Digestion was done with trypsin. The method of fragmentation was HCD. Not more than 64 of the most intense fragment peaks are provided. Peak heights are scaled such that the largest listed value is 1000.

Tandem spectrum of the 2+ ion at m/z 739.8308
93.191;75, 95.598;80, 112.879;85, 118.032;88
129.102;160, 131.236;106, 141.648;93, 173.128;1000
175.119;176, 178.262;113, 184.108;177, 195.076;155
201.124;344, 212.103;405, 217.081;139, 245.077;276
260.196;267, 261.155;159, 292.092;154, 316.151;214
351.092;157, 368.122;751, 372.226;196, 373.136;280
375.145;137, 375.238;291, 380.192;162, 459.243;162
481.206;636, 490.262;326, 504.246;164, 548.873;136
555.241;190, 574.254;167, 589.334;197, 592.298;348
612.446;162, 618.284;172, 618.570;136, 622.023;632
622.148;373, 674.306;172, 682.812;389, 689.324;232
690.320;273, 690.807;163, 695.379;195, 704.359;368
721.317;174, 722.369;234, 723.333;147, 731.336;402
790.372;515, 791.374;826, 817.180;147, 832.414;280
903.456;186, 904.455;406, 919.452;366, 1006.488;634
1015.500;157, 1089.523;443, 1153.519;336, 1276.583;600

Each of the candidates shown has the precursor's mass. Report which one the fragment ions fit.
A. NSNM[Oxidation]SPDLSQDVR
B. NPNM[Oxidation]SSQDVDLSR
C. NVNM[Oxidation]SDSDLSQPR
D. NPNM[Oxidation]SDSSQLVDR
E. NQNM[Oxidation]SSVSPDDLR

The answer is B, NPNM[Oxidation]SSQDVDLSR.

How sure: confident
What each peak is:
  175.119 y1
  375.238 y3
  490.262 y4
  589.334 y5
  704.359 y6
  832.414 y7
  919.452 y8
  1006.488 y9
  1153.519 y10
  682.812 y12^2
  212.103 b2
  1089.523 y10-64
  674.306 y12-17^2
  195.076 b2-17
  184.108 a2
Likely co-fragmented peptide: TVDEQITANENNK/2 at m/z 738.35, with b2 201.124, y2 261.155, b3 316.151, y4 504.246, y5 618.284, y6 689.324, y7 790.372, y8 903.456